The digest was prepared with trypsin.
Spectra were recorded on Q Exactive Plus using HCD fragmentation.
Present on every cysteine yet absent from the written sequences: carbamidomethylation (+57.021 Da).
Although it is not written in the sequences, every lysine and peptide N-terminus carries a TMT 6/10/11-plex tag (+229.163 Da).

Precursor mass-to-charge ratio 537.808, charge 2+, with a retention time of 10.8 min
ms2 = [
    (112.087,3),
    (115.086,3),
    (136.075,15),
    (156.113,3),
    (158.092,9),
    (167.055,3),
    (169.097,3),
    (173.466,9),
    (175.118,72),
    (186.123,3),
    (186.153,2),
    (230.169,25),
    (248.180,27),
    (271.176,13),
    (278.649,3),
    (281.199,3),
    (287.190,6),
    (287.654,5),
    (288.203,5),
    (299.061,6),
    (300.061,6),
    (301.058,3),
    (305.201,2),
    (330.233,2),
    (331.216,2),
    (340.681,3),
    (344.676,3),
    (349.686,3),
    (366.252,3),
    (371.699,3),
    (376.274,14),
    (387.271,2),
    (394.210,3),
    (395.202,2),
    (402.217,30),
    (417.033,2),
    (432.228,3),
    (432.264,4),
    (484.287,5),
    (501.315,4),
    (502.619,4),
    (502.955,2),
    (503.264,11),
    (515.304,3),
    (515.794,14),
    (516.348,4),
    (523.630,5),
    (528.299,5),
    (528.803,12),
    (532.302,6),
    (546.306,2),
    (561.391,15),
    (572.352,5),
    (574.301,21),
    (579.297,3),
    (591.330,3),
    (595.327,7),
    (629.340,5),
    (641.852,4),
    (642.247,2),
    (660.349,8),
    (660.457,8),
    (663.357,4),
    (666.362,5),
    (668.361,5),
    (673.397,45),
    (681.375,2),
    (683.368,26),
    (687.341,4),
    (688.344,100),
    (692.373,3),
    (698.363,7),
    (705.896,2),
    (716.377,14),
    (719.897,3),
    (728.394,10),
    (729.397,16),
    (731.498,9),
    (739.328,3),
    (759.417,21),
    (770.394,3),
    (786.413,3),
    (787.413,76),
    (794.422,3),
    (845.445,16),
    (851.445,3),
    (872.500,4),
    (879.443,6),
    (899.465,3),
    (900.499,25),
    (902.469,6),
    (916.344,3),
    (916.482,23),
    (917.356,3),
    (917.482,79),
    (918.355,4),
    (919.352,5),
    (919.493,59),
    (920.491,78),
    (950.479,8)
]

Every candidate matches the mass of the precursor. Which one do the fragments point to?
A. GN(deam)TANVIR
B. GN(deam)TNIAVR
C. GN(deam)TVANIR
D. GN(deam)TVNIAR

It is A, GN(deam)TANVIR.

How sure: 99%
Labelled peaks: {"imm R-17": 112.087, "y1-17": 158.092, "y1": 175.118, "tag ion": 230.169, "y2-17": 271.176, "b1": 287.190, "y2": 288.203, "y3": 387.271, "b2": 402.217, "y4-17": 484.287, "y4": 501.315, "b3": 503.264, "precursor-18^2+": 528.803, "a4": 546.306, "y5": 572.352, "b4": 574.301, "a5": 660.349, "y6": 673.397, "b5": 688.344, "a6": 759.417, "b6-17": 770.394, "b6": 787.413, "a7": 872.500, "b7": 900.499}